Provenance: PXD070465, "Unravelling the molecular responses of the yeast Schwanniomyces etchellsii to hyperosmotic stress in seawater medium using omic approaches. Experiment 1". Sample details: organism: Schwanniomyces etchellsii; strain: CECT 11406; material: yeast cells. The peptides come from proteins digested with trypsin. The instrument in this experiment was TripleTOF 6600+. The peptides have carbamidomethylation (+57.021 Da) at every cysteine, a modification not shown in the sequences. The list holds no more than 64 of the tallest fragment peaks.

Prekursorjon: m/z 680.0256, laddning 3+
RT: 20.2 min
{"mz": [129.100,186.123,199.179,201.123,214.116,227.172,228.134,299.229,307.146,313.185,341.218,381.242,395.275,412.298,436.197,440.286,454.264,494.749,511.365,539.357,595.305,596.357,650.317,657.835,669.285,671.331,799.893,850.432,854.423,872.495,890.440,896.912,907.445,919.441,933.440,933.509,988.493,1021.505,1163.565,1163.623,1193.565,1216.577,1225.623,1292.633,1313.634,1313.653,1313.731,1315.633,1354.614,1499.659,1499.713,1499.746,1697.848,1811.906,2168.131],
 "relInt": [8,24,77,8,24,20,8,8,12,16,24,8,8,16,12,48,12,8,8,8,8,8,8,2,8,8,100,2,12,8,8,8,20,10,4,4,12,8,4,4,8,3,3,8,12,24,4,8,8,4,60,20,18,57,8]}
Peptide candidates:
#1 IINVVGEPIDERGPIECK | high, 90%
Modified residues: only the fixed ones | Chemical formula: C88H148N24O29S | Monoisotopic mass: 2037.0565 Da | Intensity explained: 64% | Bond coverage: 8 of 17 | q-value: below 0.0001 | Measured neutral mass: 2037.055 Da | Order taken from the database: G6-E7, I9-D10, E11-E16, C17-K18
Matched peaks: 307.146 y2 +CK | 988.493 y8 | 494.749 y8^2 | 1216.577 y10 +ID | 1313.653 y11 +P | 1499.713 y13 +GE | 799.893 y14^2 +V | 1697.848 y15 +V | 1811.906 y16 +N | 227.172 b2 +II | 341.218 b3 +N | 440.286 b4 +V | 539.357 b5 +V | 199.179 a2 | 186.123 internal NV-28 | 214.116 internal NV | 228.134 internal IN | 313.185 internal NVV